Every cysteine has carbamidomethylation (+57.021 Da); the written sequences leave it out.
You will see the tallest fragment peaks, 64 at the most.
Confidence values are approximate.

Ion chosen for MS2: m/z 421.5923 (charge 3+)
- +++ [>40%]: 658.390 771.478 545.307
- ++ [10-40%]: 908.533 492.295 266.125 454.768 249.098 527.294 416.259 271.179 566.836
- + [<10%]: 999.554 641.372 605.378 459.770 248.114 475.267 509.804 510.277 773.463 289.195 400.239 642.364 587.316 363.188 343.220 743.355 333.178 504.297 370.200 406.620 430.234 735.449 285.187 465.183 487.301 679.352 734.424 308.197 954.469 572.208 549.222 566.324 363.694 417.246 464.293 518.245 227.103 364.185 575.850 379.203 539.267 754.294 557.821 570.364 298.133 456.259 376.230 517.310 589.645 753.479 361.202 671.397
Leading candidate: HLQILLEQLR
Conf.: likely, 75%
Alternative assignments: HQLILLEQLR, long shot, 25%
Two adjacent residues could be the other way round.
Neutral mass: 1261.755 Da
Marked peaks (top candidate):
ion	m/z
y_5	658.39
y_6	771.48
y_4	545.31
b_4	492.30
y_4-18	527.29
y_3	416.26
y_2-17	271.18
y_5-17	641.37
b_5	605.38
b_4-17	475.27
b_3	379.20
b_3-18	361.20

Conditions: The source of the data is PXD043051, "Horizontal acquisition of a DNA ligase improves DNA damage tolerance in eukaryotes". This one is from Adineta vaga. Experimental condition: material: whole animal soluble protein extract. The digestion used trypsin. The peptides were measured on timsTOF Pro.